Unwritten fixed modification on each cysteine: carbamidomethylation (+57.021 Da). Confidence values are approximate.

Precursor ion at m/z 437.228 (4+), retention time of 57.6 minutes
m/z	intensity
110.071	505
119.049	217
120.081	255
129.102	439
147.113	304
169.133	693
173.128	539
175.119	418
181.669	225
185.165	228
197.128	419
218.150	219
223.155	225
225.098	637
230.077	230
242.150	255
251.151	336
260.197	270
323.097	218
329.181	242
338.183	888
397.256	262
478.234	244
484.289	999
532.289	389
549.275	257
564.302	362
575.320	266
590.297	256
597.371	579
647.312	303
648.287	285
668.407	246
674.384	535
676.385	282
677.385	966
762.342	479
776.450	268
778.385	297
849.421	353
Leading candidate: LQLHGGDGANDAISHIK
Estimated probability: 0.99
Alternative assignments: nothing close
Modifications: none; Chemical formula: C74H120N24O25; Theoretical neutral mass: 1744.8856 Da; Matched intensity: 41%; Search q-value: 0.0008; Residues whose order the peaks leave open: L1-Q2, L3-G8, N10-D11
Labelled peaks:
imm(H)	110.071
y1-H2O	129.102
y1	147.113
int GGD	230.077
b2	242.150
y2	260.197
int ISH	338.183
y3	397.256
y4	484.289
b5-NH3	532.289
y12-H2O++	590.297
y5	597.371
y6	668.407
b8	778.385
b9	849.421

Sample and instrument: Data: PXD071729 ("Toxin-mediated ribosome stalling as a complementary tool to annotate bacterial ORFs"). Organism: Mycobacterium tuberculosis H37Rv. The proteins had been digested by trypsin. The instrument in this experiment was Orbitrap Eclipse.